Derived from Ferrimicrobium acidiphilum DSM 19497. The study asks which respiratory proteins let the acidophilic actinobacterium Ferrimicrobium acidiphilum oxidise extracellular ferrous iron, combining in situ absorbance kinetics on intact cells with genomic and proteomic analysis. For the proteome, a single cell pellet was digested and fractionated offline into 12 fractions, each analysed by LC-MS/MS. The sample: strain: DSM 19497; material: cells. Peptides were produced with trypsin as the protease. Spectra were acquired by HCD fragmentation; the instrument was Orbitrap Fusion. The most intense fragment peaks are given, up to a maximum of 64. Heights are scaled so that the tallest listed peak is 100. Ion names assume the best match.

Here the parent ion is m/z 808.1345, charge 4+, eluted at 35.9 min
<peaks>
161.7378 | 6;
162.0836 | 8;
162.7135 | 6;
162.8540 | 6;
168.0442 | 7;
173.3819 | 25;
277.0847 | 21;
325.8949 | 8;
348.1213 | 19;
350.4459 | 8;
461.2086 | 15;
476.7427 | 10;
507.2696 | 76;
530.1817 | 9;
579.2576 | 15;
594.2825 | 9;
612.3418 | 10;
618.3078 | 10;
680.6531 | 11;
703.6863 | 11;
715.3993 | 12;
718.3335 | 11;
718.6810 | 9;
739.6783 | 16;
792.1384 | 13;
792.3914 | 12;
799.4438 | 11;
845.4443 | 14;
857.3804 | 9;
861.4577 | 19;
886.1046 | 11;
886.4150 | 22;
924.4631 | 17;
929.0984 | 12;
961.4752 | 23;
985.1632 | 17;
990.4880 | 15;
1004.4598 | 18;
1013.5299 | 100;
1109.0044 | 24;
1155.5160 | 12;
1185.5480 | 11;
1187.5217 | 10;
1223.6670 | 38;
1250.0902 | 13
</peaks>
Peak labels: 618.31 = y6 | 845.44 = y8 +NL | 1013.53 = y10 +PA | 507.27 = y10(2+) | 1223.67 = y12 +PI | 612.34 = y12(2+) | 961.48 = y26(3+) | 985.16 = y27(3+) +A | 277.08 = b2 +M(+15.99)E | 348.12 = b3 +A | 461.21 = b4 +I | 1109.00 = b19(2+) | 739.68 = b19(3+) | 1250.09 = b22(2+) +PAN | 857.38 = b7-18 | 792.14 = precursor-64(4+) | 792.39 = precursor-64(4+) iso1
Proposed peptide: M(+15.99)EAIIWDEGMGDKFHTEPIPANLEAAAEK
Probability correct: 90%
Mods: oxidation on M1
Formula: C142H217N35O47S2
Mass error: -0.6 ppm
Bond coverage: 8 of 28
From protein: Elongation factor G (fusA2, A0A0D8FXL9)
Protein positions: 183-211
Organism: Ferrimicrobium acidiphilum